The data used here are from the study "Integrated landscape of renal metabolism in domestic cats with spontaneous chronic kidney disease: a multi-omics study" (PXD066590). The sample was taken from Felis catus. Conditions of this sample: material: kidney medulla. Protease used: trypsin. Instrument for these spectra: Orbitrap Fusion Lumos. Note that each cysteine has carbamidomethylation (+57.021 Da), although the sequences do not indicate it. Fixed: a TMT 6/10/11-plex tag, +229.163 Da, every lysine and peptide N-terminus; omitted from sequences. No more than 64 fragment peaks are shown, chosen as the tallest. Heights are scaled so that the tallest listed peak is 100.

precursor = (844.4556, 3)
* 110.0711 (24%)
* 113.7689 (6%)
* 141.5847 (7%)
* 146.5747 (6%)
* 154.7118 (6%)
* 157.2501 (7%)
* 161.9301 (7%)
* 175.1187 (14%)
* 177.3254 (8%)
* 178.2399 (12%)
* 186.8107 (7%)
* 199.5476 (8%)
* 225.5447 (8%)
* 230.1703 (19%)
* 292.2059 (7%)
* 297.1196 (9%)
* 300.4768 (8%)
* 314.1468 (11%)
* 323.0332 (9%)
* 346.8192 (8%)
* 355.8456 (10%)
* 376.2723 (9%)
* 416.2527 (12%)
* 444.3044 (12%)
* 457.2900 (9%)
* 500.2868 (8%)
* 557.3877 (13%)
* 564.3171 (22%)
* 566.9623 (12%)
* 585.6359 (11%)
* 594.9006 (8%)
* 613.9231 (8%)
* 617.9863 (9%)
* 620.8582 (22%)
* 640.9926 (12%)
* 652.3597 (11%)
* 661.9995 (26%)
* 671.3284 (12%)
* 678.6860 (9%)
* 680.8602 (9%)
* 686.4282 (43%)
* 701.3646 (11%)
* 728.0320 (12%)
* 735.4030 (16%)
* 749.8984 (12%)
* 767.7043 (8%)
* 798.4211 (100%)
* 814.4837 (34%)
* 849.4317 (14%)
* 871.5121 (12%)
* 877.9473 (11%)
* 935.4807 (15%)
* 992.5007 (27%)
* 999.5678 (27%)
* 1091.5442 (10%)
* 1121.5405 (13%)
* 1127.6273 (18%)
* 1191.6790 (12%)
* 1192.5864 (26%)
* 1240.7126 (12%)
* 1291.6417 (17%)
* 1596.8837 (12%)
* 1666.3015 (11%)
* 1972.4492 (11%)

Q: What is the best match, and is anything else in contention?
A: LTLEQGQQLVAEGHPGAGQAAAR
Certainty: 99%

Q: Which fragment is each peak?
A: imm H 110.0711, y1 175.1187, intact tag 230.1703, internal QGQ 314.1468, b2 444.3044, b3 557.3877, b4 686.4282, y8 701.3646, y9 798.4211, b5 814.4837, b6 871.5121, y10 935.4807, y11 992.5007, b7 999.5678, y12 1121.5405, b8 1127.6273, y13 1192.5864, b9 1240.7126, y14 1291.6417, b13 1596.8837

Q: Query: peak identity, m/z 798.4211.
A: m/z 798.4211 represents y9, namely the last 9 residues (PGAGQAAAR), charge 1+.